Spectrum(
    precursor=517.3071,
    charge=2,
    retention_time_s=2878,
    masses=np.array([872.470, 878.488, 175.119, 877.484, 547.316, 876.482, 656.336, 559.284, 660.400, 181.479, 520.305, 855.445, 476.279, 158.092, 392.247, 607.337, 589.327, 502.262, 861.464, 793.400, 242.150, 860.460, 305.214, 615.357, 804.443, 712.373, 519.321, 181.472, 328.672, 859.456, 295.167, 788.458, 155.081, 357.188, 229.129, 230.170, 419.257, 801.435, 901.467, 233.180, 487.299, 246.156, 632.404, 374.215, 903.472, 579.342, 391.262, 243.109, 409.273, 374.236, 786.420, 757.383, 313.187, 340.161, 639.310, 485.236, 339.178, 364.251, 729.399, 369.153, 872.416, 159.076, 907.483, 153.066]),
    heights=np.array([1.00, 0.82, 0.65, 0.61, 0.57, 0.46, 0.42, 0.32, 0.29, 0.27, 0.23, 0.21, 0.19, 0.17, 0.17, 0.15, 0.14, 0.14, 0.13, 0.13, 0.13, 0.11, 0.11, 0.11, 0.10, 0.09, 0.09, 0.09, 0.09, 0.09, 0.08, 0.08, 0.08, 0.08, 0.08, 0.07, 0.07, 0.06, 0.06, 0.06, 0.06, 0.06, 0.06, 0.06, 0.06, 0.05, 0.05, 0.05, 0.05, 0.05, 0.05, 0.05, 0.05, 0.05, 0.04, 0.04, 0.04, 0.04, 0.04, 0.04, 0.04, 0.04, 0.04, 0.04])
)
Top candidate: [TMTpro]-NGALQAR - confident, 99%
Mods: a TMTpro tag on the N-terminus
Formula: C37[13C]7H77N13[15N]2O13
Calculated monoisotopic mass: 1032.6001 Da
Matched intensity: 30%
Cleavages seen: 6 of 6
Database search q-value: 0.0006
Neutral mass: 1032.600 Da
Residues whose order the peaks leave open: none
Peak annotations:
175.119 → y1
246.156 → y2
374.215 → y3
487.299 → y4
615.357 → y6
419.257 → b1
476.279 → b2
547.316 → b3
660.400 → b4
788.458 → b5
158.092 → y1-NH3
229.129 → y2-NH3
357.188 → y3-NH3
391.262 → a1
519.321 → a3
632.404 → a4
242.150 → int(GAL)
313.187 → int(ALQ)
305.214 → intact tag

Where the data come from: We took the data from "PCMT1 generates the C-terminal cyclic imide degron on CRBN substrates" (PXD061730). The study's record names Homo sapiens and Mus musculus. Experimental condition: run type: fraction series; material: hippocampus; tmt channels: wild type and Crbn knockout mice (4 each); fraction: 4. Proteolytic enzyme: trypsin. Instrument: Orbitrap Eclipse, HCD.